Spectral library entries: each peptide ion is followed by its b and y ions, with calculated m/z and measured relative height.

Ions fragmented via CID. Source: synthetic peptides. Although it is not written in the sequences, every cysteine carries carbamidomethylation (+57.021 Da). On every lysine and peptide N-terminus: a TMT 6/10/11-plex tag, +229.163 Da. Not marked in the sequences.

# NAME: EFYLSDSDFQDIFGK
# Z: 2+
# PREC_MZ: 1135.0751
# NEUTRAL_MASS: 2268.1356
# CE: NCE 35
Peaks
1910.937=80(y14) 1893.874=30(b14)
1836.853=60(b13) 1763.869=70(y13)
1689.785=120(b12) 1600.806=140(y12)
1576.700=350(b11) 1487.722=370(y11)
1461.674=70(b10) 1400.690=140(y10)
1333.615=70(b9) 1285.663=740(y9)
1198.631=80(y8) 1186.547=530(b8)
1083.604=630(y7) 1071.520=130(b7)
984.488=1000(b6) 955.972=20(y14^2)
936.535=90(y6) 869.461=150(b5)
808.477=170(y5) 782.429=420(b4)
693.450=590(y4) 669.345=440(b3)
580.366=310(y3) 506.281=200(b2)
433.297=210(y2) 376.276=100(y1)
359.213=120(b1)
END

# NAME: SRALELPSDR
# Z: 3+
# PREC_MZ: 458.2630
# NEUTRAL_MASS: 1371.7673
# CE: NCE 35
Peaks
900.479=24(y8) 899.551=24(b6)
786.467=24(b5) 716.357=24(y6)
657.424=12(b4) 599.835=1000(b9^2)
587.315=145(y5) 544.340=24(b3)
542.322=145(b8^2) 528.793=60(y9^2)
498.806=36(b7^2) 474.231=253(y4)
450.279=217(b6^2) 393.737=422(b5^2)
377.178=36(y3) 329.216=24(b4^2)
272.674=24(b3^2) 237.619=133(y4^2)
175.119=313(y1)
END

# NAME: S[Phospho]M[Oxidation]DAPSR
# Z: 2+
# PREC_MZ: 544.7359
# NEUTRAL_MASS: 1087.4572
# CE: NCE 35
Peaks
914.353=50(b6) 827.321=10(b5)
730.268=190(b4) 692.303=80(y6)
659.231=590(b3) 545.268=20(y5)
430.241=1000(y4) 397.169=70(b1)
359.204=200(y3) 346.655=10(y6^2)
273.138=30(y5^2) 262.151=50(y2)
175.119=90(y1)
END

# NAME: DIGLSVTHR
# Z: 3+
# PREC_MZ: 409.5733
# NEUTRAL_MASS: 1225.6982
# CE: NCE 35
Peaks
915.535=10(b7) 814.487=30(b6)
715.419=230(b5) 628.387=500(b4)
599.326=390(y5) 526.801=80(b8^2)
515.303=560(b3) 512.294=420(y4)
458.281=340(b2) 441.761=1000(y8^2)
413.226=170(y3) 385.219=180(y7^2)
356.709=120(y6^2) 345.197=130(b1)
312.178=220(y2) 300.167=530(y5^2)
256.651=230(y4^2) 207.116=100(y3^2)
175.119=260(y1) 156.593=60(y2^2)
END

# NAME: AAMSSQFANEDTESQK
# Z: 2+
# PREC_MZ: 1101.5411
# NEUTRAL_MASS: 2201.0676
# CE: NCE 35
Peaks
1901.875=80(y15) 1830.838=100(y14)
1826.806=100(b15) 1699.797=270(y13)
1698.748=60(b14) 1612.765=280(y12)
1611.716=250(b13) 1525.733=80(y11)
1482.673=50(b12) 1397.675=440(y10)
1381.625=790(b11) 1266.599=250(b10)
1250.606=520(y9) 1179.569=400(y8)
1137.556=220(b9) 1065.526=210(y7)
1023.513=450(b8) 952.476=460(b7)
951.441=30(y15^2) 936.484=350(y6)
821.457=1000(y5) 805.408=480(b6)
720.409=100(y4) 677.349=150(b5)
591.366=480(y3) 590.317=230(b4)
504.334=160(y2) 503.285=270(b3)
376.276=180(y1) 372.244=190(b2)
END

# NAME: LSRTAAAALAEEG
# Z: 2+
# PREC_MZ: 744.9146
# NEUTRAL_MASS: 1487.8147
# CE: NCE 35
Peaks
1284.747=40(b11) 1155.705=90(b10)
1146.575=50(y12) 1084.668=150(b9)
1059.543=10(y11) 971.584=140(b8)
900.546=80(b7) 829.509=50(b6)
802.394=20(y9) 758.472=30(b5)
731.357=20(y8) 707.399=1000(b12^2)
687.435=40(b4) 660.320=20(y7)
642.877=700(b11^2) 589.283=10(y6)
586.387=50(b3) 578.356=470(b10^2)
542.837=440(b9^2) 530.275=30(y11^2)
518.246=20(y5) 486.295=170(b8^2)
450.777=80(b7^2) 430.286=10(b2)
415.258=20(b6^2) 343.254=30(b1)
END

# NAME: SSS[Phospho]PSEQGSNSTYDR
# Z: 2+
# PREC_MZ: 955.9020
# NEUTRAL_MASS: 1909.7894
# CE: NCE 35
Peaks
1736.685=100(b14) 1621.658=40(b13)
1594.602=10(y14) 1340.571=1000(y12)
1270.515=30(b10) 1243.519=20(y11)
1156.472=90(b9) 1069.440=20(b8)
1027.444=210(y9) 1012.419=70(b7)
899.385=220(y8) 884.360=150(b6)
842.364=60(y7) 755.332=50(y6)
641.289=70(y5) 622.263=10(y11^2)
571.233=40(b3) 554.257=40(y4)
453.209=30(y3) 404.234=30(b2)
317.202=50(b1)
END

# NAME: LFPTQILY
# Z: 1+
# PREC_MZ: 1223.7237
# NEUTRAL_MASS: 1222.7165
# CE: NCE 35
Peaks
1042.650=1000(b7) 929.566=880(b6)
881.477=170(y7) 816.482=550(b5)
734.408=70(y6) 688.423=80(b4)
587.375=40(b3) 536.308=10(y4)
490.323=340(b2) 343.254=20(b1)
END